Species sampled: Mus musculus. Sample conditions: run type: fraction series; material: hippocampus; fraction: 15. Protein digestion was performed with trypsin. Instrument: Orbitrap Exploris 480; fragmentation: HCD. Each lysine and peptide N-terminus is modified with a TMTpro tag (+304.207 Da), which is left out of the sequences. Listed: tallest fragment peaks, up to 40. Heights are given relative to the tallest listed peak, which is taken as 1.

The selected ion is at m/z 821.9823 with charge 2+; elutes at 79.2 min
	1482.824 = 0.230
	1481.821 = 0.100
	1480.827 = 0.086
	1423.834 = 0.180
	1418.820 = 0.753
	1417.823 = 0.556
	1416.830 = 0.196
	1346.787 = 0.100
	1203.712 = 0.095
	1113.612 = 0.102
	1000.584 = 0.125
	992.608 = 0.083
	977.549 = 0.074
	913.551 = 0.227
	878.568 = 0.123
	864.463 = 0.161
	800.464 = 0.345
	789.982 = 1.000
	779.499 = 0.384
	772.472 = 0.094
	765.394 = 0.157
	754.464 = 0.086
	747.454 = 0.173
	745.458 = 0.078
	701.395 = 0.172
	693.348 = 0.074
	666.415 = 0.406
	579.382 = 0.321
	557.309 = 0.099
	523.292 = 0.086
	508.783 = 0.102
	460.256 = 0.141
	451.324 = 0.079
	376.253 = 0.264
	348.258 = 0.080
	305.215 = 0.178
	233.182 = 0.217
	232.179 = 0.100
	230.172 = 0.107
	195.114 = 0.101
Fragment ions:
305.215,whole tag
348.258,a1
376.253,b1
523.292,b2
579.382,y3
666.415,y4
701.395,b4-CH4SO
765.394,b4
779.499,y5
789.982,prec-CH4SO 2+
800.464,b5-CH4SO
864.463,b5
878.568,y6
913.551,b6-CH4SO
977.549,b6
992.608,y7
1000.584,b7-CH4SO
1203.712,y9-CH4SO
ID: AM[Oxidation]QNVLSGKA
Conf.: high, 99%
Modified residues: oxidation on M2
Theoretical neutral mass: 1641.9369 Da
Share of listed intensity explained: 53%
Cleavages seen: 7 of 9
Protein: NADH dehydrogenase [ubiquinone] 1 alpha subcomplex subunit 2 (Ndufa2, Q9CQ75)
Protein positions: 90-99
Organism: Mus musculus
Observed mass: 1641.950 Da
Order not shown by the fragments: G8-A10